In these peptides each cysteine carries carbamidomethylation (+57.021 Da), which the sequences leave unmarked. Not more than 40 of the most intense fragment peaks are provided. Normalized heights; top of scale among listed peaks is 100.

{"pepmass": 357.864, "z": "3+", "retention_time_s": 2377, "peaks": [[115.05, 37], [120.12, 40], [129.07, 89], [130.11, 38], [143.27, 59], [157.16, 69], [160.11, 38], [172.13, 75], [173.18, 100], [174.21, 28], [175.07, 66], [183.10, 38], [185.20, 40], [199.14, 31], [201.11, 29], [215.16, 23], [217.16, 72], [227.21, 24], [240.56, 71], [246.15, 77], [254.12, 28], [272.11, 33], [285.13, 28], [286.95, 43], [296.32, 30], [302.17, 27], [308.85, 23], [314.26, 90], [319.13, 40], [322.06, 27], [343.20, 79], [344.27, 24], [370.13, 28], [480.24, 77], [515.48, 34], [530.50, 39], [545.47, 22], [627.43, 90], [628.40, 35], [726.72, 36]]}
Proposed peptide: MITVFHAPR
Estimated probability: 0.99
Mods: none
Molecular formula: C49H78N14O11S
Calculated mass: 1070.5695 Da
Bonds covered: 5 of 8
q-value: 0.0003
Neutral mass: 1070.570 Da
Order not fixed by the main ion series: M1-V4
Ions assigned:
120.12,imm F
175.07,y1
217.16,a2
227.21,b2-H2O
240.56,y4++
254.12,y2-H2O
272.11,y2
314.26,y5++
343.20,y3
480.24,y4
627.43,y5
628.40,y5 isotope

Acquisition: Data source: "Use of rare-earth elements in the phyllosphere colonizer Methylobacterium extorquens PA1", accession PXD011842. The sample derives from Methylorubrum extorquens PA1. The peptides result from digestion with trypsin. MS/MS on Orbitrap Fusion, fragmentation by HCD. Fragments were measured at unit resolution, so match them within 0.5 m/z.